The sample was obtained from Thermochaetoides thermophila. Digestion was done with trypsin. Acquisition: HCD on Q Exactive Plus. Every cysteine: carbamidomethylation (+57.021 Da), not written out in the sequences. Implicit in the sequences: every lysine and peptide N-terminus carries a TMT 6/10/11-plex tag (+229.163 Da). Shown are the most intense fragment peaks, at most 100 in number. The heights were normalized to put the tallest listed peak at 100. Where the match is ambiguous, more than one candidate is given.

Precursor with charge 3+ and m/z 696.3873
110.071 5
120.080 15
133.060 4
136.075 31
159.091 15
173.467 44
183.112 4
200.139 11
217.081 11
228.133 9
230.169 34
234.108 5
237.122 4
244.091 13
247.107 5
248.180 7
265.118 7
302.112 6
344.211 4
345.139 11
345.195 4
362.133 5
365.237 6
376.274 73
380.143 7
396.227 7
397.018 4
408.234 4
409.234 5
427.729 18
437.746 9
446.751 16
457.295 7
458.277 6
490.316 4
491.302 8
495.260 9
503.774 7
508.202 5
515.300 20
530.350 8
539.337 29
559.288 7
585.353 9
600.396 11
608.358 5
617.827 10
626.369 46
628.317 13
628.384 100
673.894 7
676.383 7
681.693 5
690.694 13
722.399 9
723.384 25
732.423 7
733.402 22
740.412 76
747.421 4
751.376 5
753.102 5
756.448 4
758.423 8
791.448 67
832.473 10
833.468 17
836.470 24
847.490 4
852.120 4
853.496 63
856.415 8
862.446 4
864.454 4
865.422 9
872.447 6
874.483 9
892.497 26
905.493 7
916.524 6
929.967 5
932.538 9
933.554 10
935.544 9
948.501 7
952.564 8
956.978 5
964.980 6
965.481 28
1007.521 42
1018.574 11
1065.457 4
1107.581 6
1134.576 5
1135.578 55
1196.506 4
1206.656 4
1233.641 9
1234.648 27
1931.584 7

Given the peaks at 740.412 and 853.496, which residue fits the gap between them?
Difference 113.084, in line with leucine or isoleucine (L/I) (residue mass 113.084).

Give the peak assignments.
y1 +K (376.274), y2 +Y (539.337), y3 +S (626.369), y4 +N (740.412), y5 +L (853.496), y6 +V (952.564), b1 +D (345.195), b2 +L (458.277), b3 +G (515.300), b4 +I (628.384), b5 +Y (791.448), b6 +T (892.497), b7 +D (1007.521), b8 +Q (1135.578), b9 +V (1234.648), y3-H2O (608.358), y4-H2O (722.399), y4-NH3 (723.384), y5-NH3 (836.470), y6-NH3 (935.544), b6-H2O (874.483), a8 (1107.581), a9 (1206.656), int QV-CO (200.139), int TD (217.081), int QV (228.133), int YT-CO (237.122), int DQ (244.091), int YT-H2O (247.107), int YT (265.118), int TDQ (345.139), int YTD-H2O (362.133), int YTD (380.143), int YTDQ (508.202), Y immonium (136.075), whole tag (230.169)

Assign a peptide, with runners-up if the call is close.
DLGIYTDQVLNSYK 0.99

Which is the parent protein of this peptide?
Myosin-1 (CTHT_0058670, G0SCX1, Chaetomium thermophilum), residues 87 to 100.

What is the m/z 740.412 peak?
The ion at m/z 740.412 is y4, corresponding to the last 4 residues (NSYK), charge 1+.